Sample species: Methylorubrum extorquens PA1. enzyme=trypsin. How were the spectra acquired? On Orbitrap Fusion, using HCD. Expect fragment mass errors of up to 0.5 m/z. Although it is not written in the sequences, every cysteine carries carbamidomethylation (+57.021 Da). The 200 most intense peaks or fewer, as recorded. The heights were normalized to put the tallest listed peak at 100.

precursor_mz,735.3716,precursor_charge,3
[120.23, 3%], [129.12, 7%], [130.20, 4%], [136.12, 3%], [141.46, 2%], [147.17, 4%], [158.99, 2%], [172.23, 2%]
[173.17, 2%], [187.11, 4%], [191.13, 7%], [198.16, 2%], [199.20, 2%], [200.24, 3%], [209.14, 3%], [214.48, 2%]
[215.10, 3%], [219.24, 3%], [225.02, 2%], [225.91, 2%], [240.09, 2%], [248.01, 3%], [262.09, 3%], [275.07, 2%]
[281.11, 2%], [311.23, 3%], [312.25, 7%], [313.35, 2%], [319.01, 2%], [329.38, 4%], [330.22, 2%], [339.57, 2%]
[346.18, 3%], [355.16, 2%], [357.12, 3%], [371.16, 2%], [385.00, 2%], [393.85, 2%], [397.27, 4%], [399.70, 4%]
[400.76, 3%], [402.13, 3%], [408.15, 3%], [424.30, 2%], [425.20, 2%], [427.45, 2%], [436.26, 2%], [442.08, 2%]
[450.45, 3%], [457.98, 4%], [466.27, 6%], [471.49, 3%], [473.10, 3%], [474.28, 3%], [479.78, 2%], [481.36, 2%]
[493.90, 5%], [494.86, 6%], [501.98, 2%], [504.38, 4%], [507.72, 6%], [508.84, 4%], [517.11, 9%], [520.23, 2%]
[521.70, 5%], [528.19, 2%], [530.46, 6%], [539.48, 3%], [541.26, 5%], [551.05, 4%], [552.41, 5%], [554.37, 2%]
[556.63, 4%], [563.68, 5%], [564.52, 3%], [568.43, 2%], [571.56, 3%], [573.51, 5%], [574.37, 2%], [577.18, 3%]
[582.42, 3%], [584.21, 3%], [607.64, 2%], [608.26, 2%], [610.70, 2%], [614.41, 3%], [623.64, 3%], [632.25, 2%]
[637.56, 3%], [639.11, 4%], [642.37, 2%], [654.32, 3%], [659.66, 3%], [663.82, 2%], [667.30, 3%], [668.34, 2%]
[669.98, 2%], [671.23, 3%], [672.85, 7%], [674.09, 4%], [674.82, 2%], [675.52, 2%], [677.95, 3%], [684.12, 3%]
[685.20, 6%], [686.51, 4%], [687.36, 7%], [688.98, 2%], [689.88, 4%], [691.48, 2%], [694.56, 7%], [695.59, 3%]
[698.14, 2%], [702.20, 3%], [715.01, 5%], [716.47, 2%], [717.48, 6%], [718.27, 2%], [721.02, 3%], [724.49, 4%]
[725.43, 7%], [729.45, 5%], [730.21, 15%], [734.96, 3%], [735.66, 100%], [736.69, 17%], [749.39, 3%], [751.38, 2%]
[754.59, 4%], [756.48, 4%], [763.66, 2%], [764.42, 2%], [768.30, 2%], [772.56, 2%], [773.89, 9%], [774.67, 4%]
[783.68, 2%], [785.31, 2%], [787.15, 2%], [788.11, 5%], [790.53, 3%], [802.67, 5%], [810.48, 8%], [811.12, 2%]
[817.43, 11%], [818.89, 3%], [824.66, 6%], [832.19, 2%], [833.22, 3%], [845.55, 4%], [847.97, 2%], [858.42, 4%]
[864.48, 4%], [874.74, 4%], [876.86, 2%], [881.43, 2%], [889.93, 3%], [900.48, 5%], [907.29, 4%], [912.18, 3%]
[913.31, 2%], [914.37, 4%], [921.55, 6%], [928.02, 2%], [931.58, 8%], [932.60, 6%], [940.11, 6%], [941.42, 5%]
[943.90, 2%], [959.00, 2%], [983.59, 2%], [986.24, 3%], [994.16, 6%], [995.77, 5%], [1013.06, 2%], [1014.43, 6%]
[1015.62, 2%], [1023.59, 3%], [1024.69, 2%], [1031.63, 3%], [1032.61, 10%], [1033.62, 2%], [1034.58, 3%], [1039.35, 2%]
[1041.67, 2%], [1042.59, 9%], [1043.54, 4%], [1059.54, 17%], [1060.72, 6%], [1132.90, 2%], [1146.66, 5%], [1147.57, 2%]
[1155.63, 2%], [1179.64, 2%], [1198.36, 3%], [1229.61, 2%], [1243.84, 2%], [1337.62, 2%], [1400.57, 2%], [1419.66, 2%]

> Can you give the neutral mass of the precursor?
2203.093 Da, obtained as 3 × (m/z − 1.00728).

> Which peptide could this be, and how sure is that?
1. TERADLMNTIQEDVNKQAK | secure, 99%

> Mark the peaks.
- 129.12: y1-H2O
- 147.17: y1
- 346.18: y3
- 474.28: y4
- 517.11: b9²⁺
- 530.46: y9²⁺
- 686.51: b6
- 687.36: y6
- 694.56: y12²⁺
- 729.45: parent-H2O³⁺
- 802.67: y7
- 817.43: b7
- 994.16: b17²⁺
- 1032.61: b9
- 1033.62: b9 M+1
- 1059.54: y9
- 1060.72: y9 M+1

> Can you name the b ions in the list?
b6, b7, b9 and b17.